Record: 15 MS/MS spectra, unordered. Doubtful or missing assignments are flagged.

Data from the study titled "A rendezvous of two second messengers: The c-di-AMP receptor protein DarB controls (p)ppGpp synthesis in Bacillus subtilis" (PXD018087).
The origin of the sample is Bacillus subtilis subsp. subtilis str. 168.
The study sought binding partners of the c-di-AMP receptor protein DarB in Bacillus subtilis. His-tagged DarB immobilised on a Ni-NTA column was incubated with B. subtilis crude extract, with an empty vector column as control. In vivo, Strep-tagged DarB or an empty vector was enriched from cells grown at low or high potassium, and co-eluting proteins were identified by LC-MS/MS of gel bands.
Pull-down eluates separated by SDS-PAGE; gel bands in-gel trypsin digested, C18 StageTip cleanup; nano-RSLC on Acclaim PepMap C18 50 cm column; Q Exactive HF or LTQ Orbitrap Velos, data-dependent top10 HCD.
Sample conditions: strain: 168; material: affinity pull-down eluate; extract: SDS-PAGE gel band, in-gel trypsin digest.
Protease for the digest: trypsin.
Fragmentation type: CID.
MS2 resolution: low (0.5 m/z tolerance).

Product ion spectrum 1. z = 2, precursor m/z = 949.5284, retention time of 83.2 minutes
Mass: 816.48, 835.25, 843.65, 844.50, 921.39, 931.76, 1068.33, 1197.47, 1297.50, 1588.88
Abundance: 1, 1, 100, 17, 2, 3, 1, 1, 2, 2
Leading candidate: LVPPGASGQLYITGQGLAR, probability 0.30; or IVPPGASGQLYITGQGLAR, probability 0.30
What each peak is (first sequence):
1588.88  y16
843.65  y17^2+ +P

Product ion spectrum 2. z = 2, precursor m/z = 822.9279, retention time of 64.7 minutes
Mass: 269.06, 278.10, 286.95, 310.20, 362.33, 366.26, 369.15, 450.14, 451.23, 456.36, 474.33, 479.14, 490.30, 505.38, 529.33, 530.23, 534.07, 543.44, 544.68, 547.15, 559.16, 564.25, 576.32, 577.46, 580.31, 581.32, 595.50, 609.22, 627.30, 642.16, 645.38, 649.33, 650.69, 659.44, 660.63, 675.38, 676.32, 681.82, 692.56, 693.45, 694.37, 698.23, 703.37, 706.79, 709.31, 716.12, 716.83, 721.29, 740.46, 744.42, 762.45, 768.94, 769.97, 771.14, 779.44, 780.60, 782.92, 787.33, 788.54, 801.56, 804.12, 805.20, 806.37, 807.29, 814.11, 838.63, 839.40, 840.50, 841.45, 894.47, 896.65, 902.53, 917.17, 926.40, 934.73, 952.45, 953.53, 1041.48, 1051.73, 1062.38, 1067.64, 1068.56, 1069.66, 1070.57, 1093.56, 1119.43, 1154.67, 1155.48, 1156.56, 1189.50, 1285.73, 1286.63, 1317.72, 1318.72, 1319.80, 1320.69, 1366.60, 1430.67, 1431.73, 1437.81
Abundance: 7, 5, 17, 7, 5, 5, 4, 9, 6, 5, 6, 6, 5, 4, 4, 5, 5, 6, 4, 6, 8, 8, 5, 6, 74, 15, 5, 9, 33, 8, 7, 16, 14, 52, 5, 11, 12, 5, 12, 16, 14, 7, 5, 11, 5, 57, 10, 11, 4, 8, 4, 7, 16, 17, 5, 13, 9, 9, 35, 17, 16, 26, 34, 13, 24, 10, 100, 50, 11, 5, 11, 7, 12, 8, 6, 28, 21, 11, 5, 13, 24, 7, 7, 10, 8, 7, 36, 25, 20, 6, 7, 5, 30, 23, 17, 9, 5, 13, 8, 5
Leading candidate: TLLYSDIPDHETLK, probability 0.99
What each peak is:
490.30  y4
627.30  y5 +H
839.40  y7 +PD
952.45  y8 +I
1067.64  y9 +D
1154.67  y10 +S
1317.72  y11 +Y
659.44  y11^2+
1430.67  y12 +L
716.12  y12^2+
693.45  b6
806.37  b7 +I
609.22  y5-H2O
310.20  b3-H2O
675.38  b6-H2O
788.54  b7-H2O
814.11  prec-H2O^2+
807.29  b7 13C
840.50  y7 13C
953.53  y8 13C
1068.56  y9 13C
1318.72  y11 13C
1431.73  y12 13C

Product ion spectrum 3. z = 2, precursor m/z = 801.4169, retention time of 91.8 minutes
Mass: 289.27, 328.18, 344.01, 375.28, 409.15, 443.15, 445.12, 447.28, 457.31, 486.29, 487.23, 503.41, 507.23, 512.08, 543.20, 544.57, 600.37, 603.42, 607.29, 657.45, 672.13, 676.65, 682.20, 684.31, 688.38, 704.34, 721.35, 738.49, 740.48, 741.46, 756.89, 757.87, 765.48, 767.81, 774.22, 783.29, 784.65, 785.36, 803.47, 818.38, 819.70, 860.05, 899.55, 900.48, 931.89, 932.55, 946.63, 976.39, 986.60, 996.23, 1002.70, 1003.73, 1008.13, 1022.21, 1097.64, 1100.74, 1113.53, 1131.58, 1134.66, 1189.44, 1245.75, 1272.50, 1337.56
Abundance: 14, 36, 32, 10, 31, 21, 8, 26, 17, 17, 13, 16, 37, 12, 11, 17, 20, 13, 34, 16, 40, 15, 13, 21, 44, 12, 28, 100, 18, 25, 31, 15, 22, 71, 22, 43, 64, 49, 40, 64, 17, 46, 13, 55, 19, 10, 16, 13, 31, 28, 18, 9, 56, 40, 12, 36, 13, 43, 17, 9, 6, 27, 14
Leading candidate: IEDIEALDISDLQK, probability 0.90
What each peak is:
503.41  y4
818.38  y7 +DIS
1002.70  y9 +AL
1131.58  y10 +E
600.37  b5
784.65  b7 +AL
899.55  b8 +D
486.29  y4-NH3
1113.53  y10-H2O
443.15  a4
1003.73  y9 13C

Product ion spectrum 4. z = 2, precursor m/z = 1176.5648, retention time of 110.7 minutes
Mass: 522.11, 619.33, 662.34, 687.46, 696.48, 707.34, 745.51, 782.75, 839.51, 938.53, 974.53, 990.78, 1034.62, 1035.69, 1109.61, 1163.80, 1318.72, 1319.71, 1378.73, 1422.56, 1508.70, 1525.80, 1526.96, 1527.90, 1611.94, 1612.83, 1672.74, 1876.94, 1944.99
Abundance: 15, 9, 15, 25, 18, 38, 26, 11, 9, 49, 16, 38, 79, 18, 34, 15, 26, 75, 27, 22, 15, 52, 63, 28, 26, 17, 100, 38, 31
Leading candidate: AGSM(+15.99)IGFFFTNEPVINYETAK, probability 0.90
What each peak is:
1034.62  y9
1163.80  y10 +E
1378.73  y12 +TN
1525.80  y13 +F
1672.74  y14 +F
1876.94  y16 +GF
974.53  b9
1318.72  b12 +TNE
1508.70  y13-NH3
662.34  b7-H2O
1035.69  y9 13C

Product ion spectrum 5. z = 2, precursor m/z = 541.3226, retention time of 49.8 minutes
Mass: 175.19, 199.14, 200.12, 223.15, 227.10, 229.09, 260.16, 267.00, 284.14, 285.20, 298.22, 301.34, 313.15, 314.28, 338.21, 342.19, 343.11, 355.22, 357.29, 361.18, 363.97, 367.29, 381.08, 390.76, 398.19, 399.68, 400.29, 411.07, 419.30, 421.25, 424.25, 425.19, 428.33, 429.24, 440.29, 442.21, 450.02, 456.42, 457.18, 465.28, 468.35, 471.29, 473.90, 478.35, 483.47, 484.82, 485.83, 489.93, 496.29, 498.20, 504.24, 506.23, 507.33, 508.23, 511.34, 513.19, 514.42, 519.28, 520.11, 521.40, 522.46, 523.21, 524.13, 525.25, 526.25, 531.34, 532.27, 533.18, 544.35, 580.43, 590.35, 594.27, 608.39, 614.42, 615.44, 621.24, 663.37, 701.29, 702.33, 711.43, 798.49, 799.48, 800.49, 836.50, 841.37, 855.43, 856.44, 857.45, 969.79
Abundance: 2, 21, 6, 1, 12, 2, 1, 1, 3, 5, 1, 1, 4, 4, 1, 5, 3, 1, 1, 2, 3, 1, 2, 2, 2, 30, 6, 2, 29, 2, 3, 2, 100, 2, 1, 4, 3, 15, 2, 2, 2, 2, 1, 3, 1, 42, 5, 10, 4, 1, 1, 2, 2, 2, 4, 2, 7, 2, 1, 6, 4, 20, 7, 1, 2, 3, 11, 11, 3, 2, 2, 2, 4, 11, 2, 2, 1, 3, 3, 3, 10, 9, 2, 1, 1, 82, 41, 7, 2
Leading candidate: ILGPSASPIAR, probability 0.99
What each peak is:
456.42  y4
614.42  y6 +AS
701.29  y7 +S
798.49  y8 +P
399.68  y8^2+
855.43  y9 +G
428.33  y9^2+
484.82  y10^2+ +L
227.10  b2 +IL
284.14  b3 +G
229.09  y2-NH3
419.30  y9-H2O^2+
521.40  b6-H2O
608.39  b7-H2O
199.14  a2
511.34  a6
532.27  prec-H2O^2+
615.44  y6 13C
856.44  y9 13C

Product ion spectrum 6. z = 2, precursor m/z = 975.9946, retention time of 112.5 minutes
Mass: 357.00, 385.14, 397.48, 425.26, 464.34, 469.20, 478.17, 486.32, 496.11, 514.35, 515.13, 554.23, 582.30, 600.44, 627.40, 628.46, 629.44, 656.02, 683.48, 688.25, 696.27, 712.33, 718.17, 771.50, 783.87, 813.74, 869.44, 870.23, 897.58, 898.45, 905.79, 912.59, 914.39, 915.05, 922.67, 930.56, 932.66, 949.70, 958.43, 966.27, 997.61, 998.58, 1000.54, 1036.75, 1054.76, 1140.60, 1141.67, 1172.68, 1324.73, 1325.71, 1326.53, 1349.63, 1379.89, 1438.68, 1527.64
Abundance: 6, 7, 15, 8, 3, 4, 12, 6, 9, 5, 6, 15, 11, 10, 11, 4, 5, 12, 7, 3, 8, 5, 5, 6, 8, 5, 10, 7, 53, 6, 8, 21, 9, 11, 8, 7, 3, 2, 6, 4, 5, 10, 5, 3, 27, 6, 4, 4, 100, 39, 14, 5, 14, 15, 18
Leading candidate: GDVIELPSGSVPIDFSYR, probability 0.90
What each peak is:
425.26  y3 +SYR
897.58  y7
1140.60  y10 +GSV
1324.73  y12 +PS
514.35  b5
627.40  b6 +L
1054.76  b11
1379.89  b14 +PID
1036.75  b11-H2O
486.32  a5
628.46  b6 13C
898.45  y7 13C
1141.67  y10 13C
1325.71  y12 13C

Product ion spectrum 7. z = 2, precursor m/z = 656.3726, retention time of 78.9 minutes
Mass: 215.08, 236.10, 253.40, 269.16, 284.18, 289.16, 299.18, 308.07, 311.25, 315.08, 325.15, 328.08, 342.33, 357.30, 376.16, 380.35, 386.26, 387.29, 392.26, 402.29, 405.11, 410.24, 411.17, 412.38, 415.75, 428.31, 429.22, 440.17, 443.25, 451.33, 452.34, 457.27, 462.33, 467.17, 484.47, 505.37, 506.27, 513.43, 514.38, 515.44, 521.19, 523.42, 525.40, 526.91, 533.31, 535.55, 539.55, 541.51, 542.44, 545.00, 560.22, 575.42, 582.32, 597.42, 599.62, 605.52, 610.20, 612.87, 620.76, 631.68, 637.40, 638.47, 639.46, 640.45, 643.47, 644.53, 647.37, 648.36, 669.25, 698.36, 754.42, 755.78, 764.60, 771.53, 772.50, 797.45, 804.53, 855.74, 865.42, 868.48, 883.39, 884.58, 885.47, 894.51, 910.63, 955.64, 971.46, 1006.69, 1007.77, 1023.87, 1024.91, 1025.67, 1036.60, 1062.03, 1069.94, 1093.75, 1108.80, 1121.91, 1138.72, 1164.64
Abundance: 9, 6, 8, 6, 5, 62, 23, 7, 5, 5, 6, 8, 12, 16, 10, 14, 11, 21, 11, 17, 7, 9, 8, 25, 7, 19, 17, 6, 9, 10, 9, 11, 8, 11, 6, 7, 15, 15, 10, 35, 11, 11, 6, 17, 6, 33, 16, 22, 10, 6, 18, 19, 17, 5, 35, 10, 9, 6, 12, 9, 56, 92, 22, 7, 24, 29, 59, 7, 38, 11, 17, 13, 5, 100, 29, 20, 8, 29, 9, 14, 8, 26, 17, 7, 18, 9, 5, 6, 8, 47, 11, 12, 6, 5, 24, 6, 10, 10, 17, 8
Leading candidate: LENAIQQLINR, probability 0.99
What each peak is:
289.16  y2 +NR
402.29  y3 +I
515.44  y4 +L
643.47  y5 +Q
771.53  y6 +Q
386.26  y6^2+
884.58  y7 +I
955.64  y8 +A
535.55  y9^2+ +N
357.30  b3 +LEN
428.31  b4 +A
541.51  b5 +I
797.45  b7 +QQ
910.63  b8 +L
410.24  b4-H2O
523.42  b5-H2O
1006.69  b9-NH3
513.43  a5
647.37  prec-H2O^2+
542.44  b5 13C
772.50  y6 13C
885.47  y7 13C

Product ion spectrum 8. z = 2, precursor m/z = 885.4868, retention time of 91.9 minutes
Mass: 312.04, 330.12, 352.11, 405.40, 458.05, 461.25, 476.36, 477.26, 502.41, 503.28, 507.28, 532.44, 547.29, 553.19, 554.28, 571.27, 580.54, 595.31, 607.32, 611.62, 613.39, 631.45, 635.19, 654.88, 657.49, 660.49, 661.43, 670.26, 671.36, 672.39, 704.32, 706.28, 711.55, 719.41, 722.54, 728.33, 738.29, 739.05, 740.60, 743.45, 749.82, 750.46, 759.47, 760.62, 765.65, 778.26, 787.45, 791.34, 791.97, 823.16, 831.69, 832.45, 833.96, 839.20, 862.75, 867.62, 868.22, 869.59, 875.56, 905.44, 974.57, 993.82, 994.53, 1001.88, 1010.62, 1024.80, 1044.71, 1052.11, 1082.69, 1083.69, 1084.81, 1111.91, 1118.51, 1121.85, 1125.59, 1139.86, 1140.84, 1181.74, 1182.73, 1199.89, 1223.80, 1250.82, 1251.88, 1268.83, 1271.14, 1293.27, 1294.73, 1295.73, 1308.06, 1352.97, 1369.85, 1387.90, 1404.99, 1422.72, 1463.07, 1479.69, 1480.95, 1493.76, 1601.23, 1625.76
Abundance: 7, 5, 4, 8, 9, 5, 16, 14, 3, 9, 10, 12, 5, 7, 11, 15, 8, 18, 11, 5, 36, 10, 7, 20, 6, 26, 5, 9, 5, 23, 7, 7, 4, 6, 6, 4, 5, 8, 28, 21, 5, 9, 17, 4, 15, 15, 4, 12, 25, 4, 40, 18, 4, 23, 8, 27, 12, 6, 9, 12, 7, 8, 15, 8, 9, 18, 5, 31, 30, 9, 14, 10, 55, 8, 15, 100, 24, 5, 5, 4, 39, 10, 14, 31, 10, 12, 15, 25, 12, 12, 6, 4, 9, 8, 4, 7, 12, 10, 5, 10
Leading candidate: AVTETEGPLLVLAGAGSGK, probability 0.99
What each peak is:
476.36  y6
547.29  y7 +A
660.49  y8 +L
759.47  y9 +V
1082.69  y12 +PLL
1139.86  y13 +G
1268.83  y14 +E
635.19  y14^2+
1369.85  y15 +T
502.41  b5
631.45  b6 +E
1223.80  b12
1294.73  b13 +A
1121.85  y13-H2O
1250.82  y14-H2O
613.39  b6-H2O
661.43  y8 13C
760.62  y9 13C
1083.69  y12 13C
1140.84  y13 13C

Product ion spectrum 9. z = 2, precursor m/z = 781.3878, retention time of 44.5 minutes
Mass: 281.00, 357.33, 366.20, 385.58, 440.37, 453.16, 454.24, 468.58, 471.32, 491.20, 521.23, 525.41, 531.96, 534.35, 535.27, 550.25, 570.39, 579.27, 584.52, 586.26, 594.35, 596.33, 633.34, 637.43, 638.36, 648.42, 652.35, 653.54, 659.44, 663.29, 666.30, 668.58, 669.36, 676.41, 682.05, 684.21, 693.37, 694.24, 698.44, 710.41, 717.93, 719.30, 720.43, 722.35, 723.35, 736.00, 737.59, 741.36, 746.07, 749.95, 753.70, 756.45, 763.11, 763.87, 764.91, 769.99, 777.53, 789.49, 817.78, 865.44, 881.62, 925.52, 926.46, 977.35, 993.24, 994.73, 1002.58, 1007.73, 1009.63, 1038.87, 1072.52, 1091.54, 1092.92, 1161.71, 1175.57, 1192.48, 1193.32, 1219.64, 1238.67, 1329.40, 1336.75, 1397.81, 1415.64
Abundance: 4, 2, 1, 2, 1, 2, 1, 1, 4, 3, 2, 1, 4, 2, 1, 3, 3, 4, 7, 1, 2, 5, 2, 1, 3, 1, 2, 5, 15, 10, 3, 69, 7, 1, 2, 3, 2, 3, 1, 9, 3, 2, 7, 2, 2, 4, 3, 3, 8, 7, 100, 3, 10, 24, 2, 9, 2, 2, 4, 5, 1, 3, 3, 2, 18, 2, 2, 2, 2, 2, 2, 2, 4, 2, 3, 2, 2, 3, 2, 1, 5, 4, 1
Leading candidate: GQADVVQQVM(+15.99)NQTK, probability 0.90
What each peak is:
1091.54  y9
653.54  y11^2+ +DV
471.32  b5
570.39  b6 +V
925.52  b9 +QQV

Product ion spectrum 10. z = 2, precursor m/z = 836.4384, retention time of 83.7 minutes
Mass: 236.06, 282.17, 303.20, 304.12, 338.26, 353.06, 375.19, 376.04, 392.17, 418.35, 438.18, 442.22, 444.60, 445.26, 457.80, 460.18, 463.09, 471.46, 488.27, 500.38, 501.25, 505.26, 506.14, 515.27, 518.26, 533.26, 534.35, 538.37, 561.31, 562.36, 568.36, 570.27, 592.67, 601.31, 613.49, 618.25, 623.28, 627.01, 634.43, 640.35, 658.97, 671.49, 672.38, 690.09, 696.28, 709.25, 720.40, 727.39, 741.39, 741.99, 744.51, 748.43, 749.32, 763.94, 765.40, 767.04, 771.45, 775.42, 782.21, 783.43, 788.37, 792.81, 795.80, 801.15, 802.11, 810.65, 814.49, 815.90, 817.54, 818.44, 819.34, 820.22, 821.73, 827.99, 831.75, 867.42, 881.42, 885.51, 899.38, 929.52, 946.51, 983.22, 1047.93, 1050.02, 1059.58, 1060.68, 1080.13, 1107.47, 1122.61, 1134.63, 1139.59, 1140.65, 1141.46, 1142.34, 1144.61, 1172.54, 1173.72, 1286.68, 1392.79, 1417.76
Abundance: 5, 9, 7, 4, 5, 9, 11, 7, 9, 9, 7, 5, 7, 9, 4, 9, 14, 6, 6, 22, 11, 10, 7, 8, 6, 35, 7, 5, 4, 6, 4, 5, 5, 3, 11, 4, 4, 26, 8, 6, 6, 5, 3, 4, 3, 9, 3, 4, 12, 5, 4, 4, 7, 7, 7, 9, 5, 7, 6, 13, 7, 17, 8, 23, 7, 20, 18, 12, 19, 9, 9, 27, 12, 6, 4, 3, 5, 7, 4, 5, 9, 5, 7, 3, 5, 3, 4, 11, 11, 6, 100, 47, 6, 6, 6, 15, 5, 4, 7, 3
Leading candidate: AGGAYLPIDSNLPVER, probability 0.99
What each peak is:
500.38  y4
613.49  y5 +L
727.39  y6 +N
814.49  y7 +S
929.52  y8 +D
1139.59  y10 +PI
627.01  y11^2+ +L
801.15  y15^2+
533.26  b6
1059.58  b11
1172.54  b12 +L
1122.61  y10-NH3
515.27  b6-H2O
392.17  a5
505.26  a6
534.35  b6 13C
1060.68  b11 13C
1140.65  y10 13C
1173.72  b12 13C

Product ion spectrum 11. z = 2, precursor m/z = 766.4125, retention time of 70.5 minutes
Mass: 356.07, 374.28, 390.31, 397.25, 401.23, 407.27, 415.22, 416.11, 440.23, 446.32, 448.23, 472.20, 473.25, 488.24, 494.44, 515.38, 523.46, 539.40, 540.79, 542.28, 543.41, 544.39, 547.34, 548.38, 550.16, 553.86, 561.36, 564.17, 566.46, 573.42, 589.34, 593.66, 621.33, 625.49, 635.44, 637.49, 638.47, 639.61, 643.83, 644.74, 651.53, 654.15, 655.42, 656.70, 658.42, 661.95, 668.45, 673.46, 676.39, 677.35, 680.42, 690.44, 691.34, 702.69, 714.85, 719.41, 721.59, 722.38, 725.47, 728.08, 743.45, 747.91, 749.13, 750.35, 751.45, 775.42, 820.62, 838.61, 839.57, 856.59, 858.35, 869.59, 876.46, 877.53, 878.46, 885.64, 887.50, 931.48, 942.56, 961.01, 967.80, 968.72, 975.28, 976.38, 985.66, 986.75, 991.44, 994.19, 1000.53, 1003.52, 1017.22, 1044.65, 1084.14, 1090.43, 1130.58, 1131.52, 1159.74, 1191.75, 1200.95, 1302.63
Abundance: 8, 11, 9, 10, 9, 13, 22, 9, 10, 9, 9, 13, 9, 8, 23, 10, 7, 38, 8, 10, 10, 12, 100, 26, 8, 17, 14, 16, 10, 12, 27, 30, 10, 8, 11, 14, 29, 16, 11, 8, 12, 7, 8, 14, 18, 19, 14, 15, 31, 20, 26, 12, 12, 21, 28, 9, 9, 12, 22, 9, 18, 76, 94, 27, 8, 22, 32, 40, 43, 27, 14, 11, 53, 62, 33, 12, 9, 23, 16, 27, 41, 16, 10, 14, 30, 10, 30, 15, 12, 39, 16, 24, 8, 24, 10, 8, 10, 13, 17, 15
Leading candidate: TIASALVTVEPGAM(+15.99)R, probability 0.98
What each peak is:
547.34  y5
676.39  y6 +E
775.42  y7 +V
876.46  y8 +T
488.24  y9^2+ +V
1159.74  y11 +AL
856.59  b9
985.66  b10 +E
539.40  b6-H2O
638.47  b7-H2O
838.61  b9-H2O
548.38  y5 13C
986.75  b10 13C

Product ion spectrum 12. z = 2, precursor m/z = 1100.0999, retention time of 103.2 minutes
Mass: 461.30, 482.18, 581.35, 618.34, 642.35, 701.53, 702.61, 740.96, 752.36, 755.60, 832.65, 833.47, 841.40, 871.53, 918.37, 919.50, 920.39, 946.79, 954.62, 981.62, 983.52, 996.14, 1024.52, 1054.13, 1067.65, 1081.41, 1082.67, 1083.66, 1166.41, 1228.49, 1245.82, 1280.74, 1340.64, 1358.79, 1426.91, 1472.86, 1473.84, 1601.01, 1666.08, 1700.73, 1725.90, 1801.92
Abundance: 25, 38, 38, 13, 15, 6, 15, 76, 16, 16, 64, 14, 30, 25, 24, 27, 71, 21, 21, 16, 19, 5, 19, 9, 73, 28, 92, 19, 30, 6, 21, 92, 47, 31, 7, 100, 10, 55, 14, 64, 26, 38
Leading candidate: SIVVTVQNIYYSPLSSSTLK, probability 0.90
What each peak is:
832.65  y8
919.50  y9 +S
1082.67  y10 +Y
1245.82  y11 +Y
1358.79  y12 +I
1472.86  y13 +N
1601.01  y14 +Q
841.40  b8
954.62  b9 +I
1280.74  b11 +YY
1228.49  y11-NH3
482.18  b5-H2O
581.35  b6-H2O
833.47  y8 13C
1083.66  y10 13C
1473.84  y13 13C

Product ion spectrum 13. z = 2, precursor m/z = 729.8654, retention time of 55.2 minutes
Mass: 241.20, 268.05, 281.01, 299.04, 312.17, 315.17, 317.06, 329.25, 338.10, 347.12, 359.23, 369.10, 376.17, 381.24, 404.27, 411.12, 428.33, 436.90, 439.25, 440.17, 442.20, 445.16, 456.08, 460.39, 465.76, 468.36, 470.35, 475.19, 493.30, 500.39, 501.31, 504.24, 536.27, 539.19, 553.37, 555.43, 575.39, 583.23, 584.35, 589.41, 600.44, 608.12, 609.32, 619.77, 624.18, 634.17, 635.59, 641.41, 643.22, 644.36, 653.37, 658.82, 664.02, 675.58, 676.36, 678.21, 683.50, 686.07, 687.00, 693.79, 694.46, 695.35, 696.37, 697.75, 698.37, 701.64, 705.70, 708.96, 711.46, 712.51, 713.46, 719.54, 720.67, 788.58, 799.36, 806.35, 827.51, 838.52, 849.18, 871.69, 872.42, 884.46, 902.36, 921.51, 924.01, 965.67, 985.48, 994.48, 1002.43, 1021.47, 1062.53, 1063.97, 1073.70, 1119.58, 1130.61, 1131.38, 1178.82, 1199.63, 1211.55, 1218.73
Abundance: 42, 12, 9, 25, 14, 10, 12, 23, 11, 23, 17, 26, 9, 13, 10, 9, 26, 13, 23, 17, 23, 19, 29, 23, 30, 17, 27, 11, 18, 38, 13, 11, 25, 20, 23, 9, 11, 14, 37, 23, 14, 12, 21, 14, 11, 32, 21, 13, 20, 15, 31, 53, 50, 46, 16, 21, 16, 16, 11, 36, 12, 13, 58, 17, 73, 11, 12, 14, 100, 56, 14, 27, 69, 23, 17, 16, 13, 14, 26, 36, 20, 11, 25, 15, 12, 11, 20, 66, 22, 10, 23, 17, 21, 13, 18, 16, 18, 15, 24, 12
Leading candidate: AAVSYEGQTLTYR, probability 0.90
What each peak is:
338.10  y2 +YR
439.25  y3 +T
653.37  y5 +TL
838.52  y7 +GQ
1130.61  y9 +YE
658.82  y11^2+ +VS
694.46  y12^2+ +A
329.25  b4
678.21  b7 +YEG
806.35  b8 +Q
1002.43  b10-H2O
720.67  prec-H2O^2+

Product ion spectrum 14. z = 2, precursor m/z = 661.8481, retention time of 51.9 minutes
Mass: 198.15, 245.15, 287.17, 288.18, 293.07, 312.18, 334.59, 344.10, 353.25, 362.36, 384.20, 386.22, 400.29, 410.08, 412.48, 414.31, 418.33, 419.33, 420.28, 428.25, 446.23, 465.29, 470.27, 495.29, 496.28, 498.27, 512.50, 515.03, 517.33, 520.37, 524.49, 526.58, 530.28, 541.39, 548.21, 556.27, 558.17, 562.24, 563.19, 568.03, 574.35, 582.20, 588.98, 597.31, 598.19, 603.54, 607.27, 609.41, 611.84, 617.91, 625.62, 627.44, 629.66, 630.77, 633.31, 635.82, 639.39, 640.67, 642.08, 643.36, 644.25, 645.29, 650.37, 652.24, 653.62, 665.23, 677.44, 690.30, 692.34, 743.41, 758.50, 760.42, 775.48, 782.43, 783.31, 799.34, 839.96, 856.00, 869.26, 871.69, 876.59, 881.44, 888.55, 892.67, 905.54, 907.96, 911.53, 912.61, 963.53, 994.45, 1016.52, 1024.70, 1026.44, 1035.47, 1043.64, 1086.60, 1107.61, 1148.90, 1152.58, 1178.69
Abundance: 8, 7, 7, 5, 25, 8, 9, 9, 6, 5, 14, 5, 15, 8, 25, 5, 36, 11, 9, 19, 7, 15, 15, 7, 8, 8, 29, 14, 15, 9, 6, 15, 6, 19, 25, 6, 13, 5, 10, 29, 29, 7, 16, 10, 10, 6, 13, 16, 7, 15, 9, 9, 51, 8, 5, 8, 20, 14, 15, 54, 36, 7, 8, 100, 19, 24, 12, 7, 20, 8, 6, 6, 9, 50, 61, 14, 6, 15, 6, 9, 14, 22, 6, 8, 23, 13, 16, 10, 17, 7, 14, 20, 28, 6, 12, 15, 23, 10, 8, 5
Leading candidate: GIQLEPHPFER, probability 0.98
What each peak is:
548.21  y4
782.43  y6 +PH
911.53  y7 +E
1024.70  y8 +L
1152.58  y9 +Q
412.48  b4
541.39  b5 +E
775.48  b7 +PH
287.17  y2-NH3
530.28  y4-H2O
524.49  b5-NH3
758.50  b7-NH3
912.61  y7 13C

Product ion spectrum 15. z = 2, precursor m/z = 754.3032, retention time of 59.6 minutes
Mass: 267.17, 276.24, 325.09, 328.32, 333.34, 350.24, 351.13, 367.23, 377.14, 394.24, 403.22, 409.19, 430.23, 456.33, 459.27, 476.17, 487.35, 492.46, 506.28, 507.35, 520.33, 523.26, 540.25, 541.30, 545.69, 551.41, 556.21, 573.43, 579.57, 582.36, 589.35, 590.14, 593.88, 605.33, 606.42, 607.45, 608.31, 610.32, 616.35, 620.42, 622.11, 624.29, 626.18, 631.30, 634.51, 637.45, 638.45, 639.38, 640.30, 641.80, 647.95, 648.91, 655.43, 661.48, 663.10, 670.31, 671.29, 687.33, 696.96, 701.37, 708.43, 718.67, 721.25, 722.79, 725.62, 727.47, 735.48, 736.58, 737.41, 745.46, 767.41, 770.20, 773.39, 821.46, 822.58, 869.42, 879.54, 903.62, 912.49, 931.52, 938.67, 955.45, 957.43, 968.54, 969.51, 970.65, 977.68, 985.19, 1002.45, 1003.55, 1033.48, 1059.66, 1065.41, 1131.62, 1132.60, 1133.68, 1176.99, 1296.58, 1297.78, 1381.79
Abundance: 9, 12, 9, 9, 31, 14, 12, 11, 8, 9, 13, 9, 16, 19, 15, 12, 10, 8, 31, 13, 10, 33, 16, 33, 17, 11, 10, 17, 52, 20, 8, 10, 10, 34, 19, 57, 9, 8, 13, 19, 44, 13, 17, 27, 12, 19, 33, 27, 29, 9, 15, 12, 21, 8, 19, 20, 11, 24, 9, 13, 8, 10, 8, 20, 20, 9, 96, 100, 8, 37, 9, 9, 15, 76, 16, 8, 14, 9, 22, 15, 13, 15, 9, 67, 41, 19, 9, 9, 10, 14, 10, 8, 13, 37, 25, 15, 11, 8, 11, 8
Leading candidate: DNM(+15.99)YFSEVDDTR, probability 0.99
What each peak is:
276.24  y2 +TR
506.28  y4 +DD
605.33  y5 +V
821.46  y7 +SE
968.54  y8 +F
1131.62  y9 +Y
696.96  y11^2+ +NM(+15.99)
377.14  b3 +DNM(+15.99)
540.25  b4 +Y
687.33  b5 +F
1002.45  b8 +SEV
523.26  b4-NH3
670.31  b5-NH3
745.46  prec-H2O^2+
507.35  y4 13C
671.29  b5-NH3 13C
822.58  y7 13C
969.51  y8 13C
1132.60  y9 13C